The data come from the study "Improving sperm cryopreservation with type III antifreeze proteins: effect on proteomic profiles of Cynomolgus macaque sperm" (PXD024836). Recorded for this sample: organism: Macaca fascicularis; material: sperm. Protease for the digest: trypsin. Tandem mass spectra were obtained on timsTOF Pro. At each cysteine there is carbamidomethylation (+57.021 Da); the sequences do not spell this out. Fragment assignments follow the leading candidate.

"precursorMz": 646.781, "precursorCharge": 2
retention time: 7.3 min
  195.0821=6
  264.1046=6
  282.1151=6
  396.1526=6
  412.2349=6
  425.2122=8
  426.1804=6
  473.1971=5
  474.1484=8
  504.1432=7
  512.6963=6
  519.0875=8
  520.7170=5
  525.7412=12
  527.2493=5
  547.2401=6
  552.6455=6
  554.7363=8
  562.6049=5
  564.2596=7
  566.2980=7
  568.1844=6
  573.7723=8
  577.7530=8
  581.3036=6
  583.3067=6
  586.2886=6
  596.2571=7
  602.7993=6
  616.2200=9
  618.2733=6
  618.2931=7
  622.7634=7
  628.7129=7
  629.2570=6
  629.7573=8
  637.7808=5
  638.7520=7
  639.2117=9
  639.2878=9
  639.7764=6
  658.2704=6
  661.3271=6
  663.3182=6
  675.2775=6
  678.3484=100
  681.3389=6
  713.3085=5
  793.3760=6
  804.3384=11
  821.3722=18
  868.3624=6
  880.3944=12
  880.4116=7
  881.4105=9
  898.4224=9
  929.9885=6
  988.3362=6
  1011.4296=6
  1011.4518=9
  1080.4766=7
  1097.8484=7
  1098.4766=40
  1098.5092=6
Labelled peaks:
y3 +SYR 425.2122
y5 +GV 581.3036
y6 +P 678.3484
y7 +D 793.3760
y8 +S 880.4116
y9 +M 1011.4518
y10 +S 1098.4766
y11(2+) +H 618.2733
b3 +GHS 282.1151
b9 868.3624
y6-NH3 661.3271
y10-H2O 1080.4766
b3-H2O 264.1046
p-H2O(2+) 637.7808
Assignment: GHSMSDPGVSYR (prob. 0.99)
Mods: none; Chemical formula: C53H81N17O19S; Calculated monoisotopic mass: 1291.5615 Da; Share of listed intensity explained: 38%; Cleavage: one end was not made by the enzyme; Residues the ladder does not order: G8-V9, S10-R12